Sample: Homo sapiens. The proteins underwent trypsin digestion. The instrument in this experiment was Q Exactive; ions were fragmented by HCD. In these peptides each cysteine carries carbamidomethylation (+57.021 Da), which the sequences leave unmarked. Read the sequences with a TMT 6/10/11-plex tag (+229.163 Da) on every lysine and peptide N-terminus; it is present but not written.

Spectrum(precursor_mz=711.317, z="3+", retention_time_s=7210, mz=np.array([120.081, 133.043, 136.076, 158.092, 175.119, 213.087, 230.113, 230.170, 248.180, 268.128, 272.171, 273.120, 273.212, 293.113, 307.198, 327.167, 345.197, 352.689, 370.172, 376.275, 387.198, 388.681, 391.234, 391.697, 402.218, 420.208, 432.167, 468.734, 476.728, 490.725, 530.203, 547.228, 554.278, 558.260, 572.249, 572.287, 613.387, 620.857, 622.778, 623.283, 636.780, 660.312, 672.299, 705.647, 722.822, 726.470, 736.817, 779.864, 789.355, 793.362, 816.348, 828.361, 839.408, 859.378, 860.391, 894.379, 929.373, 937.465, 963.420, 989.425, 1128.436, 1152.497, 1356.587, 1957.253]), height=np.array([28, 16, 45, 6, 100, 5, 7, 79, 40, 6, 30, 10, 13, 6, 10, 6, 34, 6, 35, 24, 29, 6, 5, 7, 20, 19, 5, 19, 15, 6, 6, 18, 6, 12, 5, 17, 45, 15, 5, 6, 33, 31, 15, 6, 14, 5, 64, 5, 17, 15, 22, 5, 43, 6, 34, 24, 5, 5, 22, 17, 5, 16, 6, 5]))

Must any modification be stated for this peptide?
No, none to report.

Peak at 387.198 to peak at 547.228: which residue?
Gap 160.030: cysteine (C) with carbamidomethylation, residue mass 160.031.

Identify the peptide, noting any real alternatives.
DCRDGFYEAELCPDR
Match confidence: 99%
Runners-up: none found

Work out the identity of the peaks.
y1 (175.12), y3 (387.20), y4 (547.23), y5 (660.31), y6 (789.36), y7 (860.39), y8 (989.43), y9 (1152.50), y11 (1356.59), y14(2+) (894.38), b1 (345.20), b4(2+) (388.68), b6(2+) (490.73), b8(2+) (636.78), b9(2+) (672.30), b10(2+) (736.82), b11(2+) (793.36), y1-17 (158.09), y2-17 (273.12), y3-17 (370.17), y4-17 (530.20), b5-17 (816.35), b6-17 (963.42), parent-17(3+) (705.65), PD internal (213.09), YE internal (293.11), CRD internal (432.17), imm F (120.08), imm C(cam) (133.04), imm Y (136.08), intact tag (230.17)

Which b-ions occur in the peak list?
b1, b4, b6, b8, b9, b10 and b11.

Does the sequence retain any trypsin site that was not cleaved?
Yes; the enzyme missed 1, after R3.

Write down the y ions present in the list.
y1, y3, y4, y5, y6, y7, y8, y9, y11 and y14.